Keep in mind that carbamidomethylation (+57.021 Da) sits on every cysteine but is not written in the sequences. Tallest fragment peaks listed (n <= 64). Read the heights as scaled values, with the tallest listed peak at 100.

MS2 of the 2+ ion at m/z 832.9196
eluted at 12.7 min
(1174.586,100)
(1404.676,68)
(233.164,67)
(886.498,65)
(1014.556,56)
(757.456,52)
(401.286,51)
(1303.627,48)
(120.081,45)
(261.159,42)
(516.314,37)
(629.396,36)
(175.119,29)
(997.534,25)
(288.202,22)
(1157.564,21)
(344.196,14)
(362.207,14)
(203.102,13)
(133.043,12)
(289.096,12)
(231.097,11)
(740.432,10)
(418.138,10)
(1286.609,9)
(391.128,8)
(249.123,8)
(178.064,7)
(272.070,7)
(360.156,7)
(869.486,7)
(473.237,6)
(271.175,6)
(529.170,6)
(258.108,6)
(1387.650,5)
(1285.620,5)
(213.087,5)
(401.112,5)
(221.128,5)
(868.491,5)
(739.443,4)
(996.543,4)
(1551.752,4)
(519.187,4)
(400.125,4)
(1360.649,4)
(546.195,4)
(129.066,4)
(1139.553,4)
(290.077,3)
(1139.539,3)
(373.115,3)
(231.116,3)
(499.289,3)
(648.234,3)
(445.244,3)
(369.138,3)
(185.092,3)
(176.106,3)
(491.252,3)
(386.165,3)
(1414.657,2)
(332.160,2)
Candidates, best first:
* LFTECQEQLDILR (50%)
* LFTECQEQLDLLR (50%)
I/L variants: identical fragment masses.
Ion assignments for the leading candidate:
* 120.081 = Imm-F
* 133.043 = Imm-C(cam)
* 175.119 = y1+
* 203.102 = internal TE-CO
* 213.087 = internal TE-H2O
* 221.128 = internal FT-CO
* 231.097 = internal TE
* 233.164 = a2+
* 249.123 = internal FT
* 258.108 = internal QE
* 261.159 = b2+
* 271.175 = y2-NH3+
* 272.070 = internal EC-H2O
* 288.202 = y2+
* 289.096 = internal CQ
* 290.077 = internal EC
* 344.196 = b3-H2O+
* 362.207 = b3+
* 373.115 = internal TEC-H2O
* 386.165 = internal QEQ
* 391.128 = internal TEC
* 400.125 = internal ECQ-H2O
* 401.286 = y3+
* 418.138 = internal ECQ
* 473.237 = b4-H2O+
* 491.252 = b4+
* 499.289 = y4-NH3+
* 516.314 = y4+
* 519.187 = internal TECQ
* 546.195 = internal CQEQ
* 629.396 = y5+
* 739.443 = y6-H2O+
* 740.432 = y6-NH3+
* 757.456 = y6+
* 868.491 = y7-H2O+
* 886.498 = y7+
* 996.543 = y8-H2O+
* 997.534 = y8-NH3+
* 1014.556 = y8+
* 1157.564 = y9-NH3+
* 1174.586 = y9+
* 1285.620 = y10-H2O+
* 1286.609 = y10-NH3+
* 1303.627 = y10+
* 1387.650 = y11-NH3+
* 1404.676 = y11+
* 1551.752 = y12+

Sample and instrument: Sample details: material: cells. Protease: trypsin. The mass spectrometer was Orbitrap Fusion Lumos.